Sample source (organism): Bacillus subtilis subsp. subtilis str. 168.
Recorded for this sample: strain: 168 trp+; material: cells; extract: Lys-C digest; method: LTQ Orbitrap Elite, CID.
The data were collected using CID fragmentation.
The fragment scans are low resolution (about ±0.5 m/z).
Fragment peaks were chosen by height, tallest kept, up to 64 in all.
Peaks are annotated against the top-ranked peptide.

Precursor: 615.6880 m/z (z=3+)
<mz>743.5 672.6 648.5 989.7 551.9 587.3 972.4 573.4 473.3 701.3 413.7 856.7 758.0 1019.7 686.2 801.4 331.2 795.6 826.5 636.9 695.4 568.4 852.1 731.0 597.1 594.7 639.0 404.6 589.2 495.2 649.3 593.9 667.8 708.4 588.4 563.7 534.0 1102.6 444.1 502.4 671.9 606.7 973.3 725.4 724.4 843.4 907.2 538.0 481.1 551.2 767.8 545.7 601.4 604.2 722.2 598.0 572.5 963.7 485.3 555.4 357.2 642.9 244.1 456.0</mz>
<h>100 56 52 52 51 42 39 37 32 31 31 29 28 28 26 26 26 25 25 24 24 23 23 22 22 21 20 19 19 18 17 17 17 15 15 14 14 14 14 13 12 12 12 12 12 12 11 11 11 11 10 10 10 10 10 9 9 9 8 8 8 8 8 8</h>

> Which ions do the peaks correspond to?
244.1  y2+
331.2  y3+
413.7  b8++
495.2  b9++
551.9  b10++
555.4  y5-H2O+
573.4  y5+
587.3  b11++
636.9  b12++
639.0  y11++
672.6  y6+
695.4  y12++
701.3  b13++
731.0  y13++
743.5  y7+
758.0  b14++
795.6  y14++
801.4  b15++
826.5  b8+
852.1  y15++
856.7  y8+
989.7  b9+
1019.7  y9+
1102.6  b10+

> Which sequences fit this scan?
AALEALTRYLAVELSPK
Posterior probability: 99%

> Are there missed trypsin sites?
1; cleavage was missed after R8.